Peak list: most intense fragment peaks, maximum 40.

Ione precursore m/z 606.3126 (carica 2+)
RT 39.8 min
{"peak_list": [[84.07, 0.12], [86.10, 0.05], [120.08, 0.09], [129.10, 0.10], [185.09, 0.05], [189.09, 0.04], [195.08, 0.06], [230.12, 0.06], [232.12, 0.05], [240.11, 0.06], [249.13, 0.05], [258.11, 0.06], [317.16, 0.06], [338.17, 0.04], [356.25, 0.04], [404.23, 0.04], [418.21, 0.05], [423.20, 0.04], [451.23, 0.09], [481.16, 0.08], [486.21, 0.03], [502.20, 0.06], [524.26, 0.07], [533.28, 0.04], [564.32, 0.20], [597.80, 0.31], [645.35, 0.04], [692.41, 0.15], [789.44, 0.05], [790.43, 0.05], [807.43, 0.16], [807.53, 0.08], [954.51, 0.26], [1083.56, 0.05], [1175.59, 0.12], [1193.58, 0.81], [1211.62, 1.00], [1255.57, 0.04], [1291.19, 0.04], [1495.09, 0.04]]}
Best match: QEFDKLREF - confident
Formula: C55H82N14O17
Theoretical neutral mass: 1210.5982 Da
Explained intensity: 53%
Cleavages seen: 6 of 8
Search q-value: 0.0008
Source protein: E3 ubiquitin-protein ligase TRIM35 (TRIM35, Q9UPQ4)
Neutral mass: 1210.611 Da
Residues the ladder does not order: R7-F9
Matched peaks:
86.10 → imm(L/I)
120.08 → imm(F)
258.11 → b2
404.23 → y6^2
451.23 → y3
502.20 → b4-H2O
533.28 → y8-H2O^2
564.32 → y4
597.80 → p-NH3^2
692.41 → y5
807.43 → y6
954.51 → y7
1083.56 → y8
1211.62 → p

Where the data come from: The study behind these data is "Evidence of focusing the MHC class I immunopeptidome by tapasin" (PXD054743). The sample under study is from Homo sapiens. The spectra come from peptides that were not subjected to protease digestion. MS/MS acquired on TripleTOF 5600.